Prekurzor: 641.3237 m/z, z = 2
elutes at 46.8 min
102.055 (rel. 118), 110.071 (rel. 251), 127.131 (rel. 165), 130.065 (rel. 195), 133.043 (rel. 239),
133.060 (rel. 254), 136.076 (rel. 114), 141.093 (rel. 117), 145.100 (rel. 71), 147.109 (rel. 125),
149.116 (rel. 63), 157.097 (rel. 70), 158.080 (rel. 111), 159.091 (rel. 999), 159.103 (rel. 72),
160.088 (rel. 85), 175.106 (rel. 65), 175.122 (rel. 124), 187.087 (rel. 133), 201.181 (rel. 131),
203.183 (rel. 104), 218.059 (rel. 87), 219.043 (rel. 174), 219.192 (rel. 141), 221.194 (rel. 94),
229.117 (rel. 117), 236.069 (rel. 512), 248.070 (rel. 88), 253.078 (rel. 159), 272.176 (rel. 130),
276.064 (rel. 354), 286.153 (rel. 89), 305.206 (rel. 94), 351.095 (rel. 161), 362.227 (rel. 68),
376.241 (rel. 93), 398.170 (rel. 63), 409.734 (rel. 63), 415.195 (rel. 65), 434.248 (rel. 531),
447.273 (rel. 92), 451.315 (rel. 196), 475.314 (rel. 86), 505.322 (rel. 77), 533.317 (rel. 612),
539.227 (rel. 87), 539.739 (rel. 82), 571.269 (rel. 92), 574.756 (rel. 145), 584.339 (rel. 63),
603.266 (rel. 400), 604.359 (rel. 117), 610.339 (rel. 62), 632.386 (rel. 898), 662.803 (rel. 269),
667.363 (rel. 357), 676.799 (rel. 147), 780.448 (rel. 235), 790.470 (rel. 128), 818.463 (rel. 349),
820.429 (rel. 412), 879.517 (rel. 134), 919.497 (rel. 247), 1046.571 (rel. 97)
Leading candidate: [iTRAQ8plex]-EVVWIDC[Carbamidomethyl]G (near certain)
Modifications: an iTRAQ 8-plex tag on the N-terminus and carbamidomethylation on C7
Formula: C50[13C]7H88N13[15N]O17S
Mass error: -3.8 ppm
Intensity explained: 40%
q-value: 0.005
Protein match: Carboxypeptidase A2-like (C7M84_015306, A0A423U9K3)
Protein positions: 196-203
Protein's organism: Penaeus vannamei
Precursor neutral mass: 1280.633 Da
Termini: one end was not made by the enzyme
Stretches of unproven order: C7-G8
Assignments:
102.055 (rel. 118) = immonium E, 110.071 (rel. 251) = ?, 127.131 (rel. 165) = ?, 130.065 (rel. 195) = ?, 133.043 (rel. 239) = immonium C(cam),
133.060 (rel. 254) = ?, 136.076 (rel. 114) = ?, 141.093 (rel. 117) = ?, 145.100 (rel. 71) = ?, 147.109 (rel. 125) = ?,
149.116 (rel. 63) = ?, 157.097 (rel. 70) = ?, 158.080 (rel. 111) = ?, 159.091 (rel. 999) = immonium W, 159.103 (rel. 72) = ?,
160.088 (rel. 85) = ?, 175.106 (rel. 65) = ?, 175.122 (rel. 124) = ?, 187.087 (rel. 133) = ?, 201.181 (rel. 131) = ?,
203.183 (rel. 104) = ?, 218.059 (rel. 87) = y2-H2O+, 219.043 (rel. 174) = ?, 219.192 (rel. 141) = ?, 221.194 (rel. 94) = ?,
229.117 (rel. 117) = ?, 236.069 (rel. 512) = y2+, 248.070 (rel. 88) = ?, 253.078 (rel. 159) = ?, 272.176 (rel. 130) = ?,
276.064 (rel. 354) = ?, 286.153 (rel. 89) = ?, 305.206 (rel. 94) = ?, 351.095 (rel. 161) = y3+, 362.227 (rel. 68) = ?,
376.241 (rel. 93) = ?, 398.170 (rel. 63) = ?, 409.734 (rel. 63) = ?, 415.195 (rel. 65) = int. WID, 434.248 (rel. 531) = b1+,
447.273 (rel. 92) = ?, 451.315 (rel. 196) = ?, 475.314 (rel. 86) = ?, 505.322 (rel. 77) = a2+, 533.317 (rel. 612) = b2+,
539.227 (rel. 87) = ?, 539.739 (rel. 82) = ?, 571.269 (rel. 92) = ?, 574.756 (rel. 145) = ?, 584.339 (rel. 63) = ?,
603.266 (rel. 400) = ?, 604.359 (rel. 117) = ?, 610.339 (rel. 62) = ?, 632.386 (rel. 898) = b3+, 662.803 (rel. 269) = ?,
667.363 (rel. 357) = ?, 676.799 (rel. 147) = ?, 780.448 (rel. 235) = ?, 790.470 (rel. 128) = a4+, 818.463 (rel. 349) = b4+,
820.429 (rel. 412) = ?, 879.517 (rel. 134) = ?, 919.497 (rel. 247) = ?, 1046.571 (rel. 97) = b6+

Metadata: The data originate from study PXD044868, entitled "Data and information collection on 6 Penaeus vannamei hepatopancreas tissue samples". The sample derives from Penaeus vannamei. The peptides come from proteins digested with trypsin. Instrument of acquisition: Q Exactive HF.